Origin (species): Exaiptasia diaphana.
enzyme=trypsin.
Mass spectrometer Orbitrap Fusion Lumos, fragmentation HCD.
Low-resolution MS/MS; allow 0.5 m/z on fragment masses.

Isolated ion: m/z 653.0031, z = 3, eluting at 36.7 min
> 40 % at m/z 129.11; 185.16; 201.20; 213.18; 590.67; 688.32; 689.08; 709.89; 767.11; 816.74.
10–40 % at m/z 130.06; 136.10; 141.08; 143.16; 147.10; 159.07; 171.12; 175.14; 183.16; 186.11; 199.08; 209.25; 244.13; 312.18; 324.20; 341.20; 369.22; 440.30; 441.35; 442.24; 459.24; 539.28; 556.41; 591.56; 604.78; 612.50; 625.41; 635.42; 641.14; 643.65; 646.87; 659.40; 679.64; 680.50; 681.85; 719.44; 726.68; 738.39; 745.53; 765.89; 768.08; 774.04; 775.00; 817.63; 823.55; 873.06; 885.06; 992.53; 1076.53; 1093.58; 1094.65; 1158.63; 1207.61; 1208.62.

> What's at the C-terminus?
Lysine [K].

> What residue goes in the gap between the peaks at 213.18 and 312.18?
The step is 99.00; valine (V) has residue mass 99.07 and matches it.

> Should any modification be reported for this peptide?
Yes. Modification entry: carbamidomethylation on C12 and carbamidomethylation on H16.

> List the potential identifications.
VLVVGNPANTNC(+57.02)YITH(+57.02)K, 90%

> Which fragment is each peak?
b2 at 213.18; a2 at 185.16; y11^2 at 688.32; y1-H2O at 129.11; y2-NH3 at 324.20; b7 or y11-H2O^2 at 679.64; y3 at 442.24; y13^2 at 774.04; y14^2 at 823.55; y9 at 1207.61; y8 at 1093.58; y2^2 at 171.12; y2 at 341.20; b3 at 312.18; y1 at 147.10; y12^2 at 745.53; y15^2 at 873.06; imm. Y at 136.10; y7 at 992.53

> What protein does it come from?
Malate dehydrogenase (A0A913XKD0), residues 126 to 142.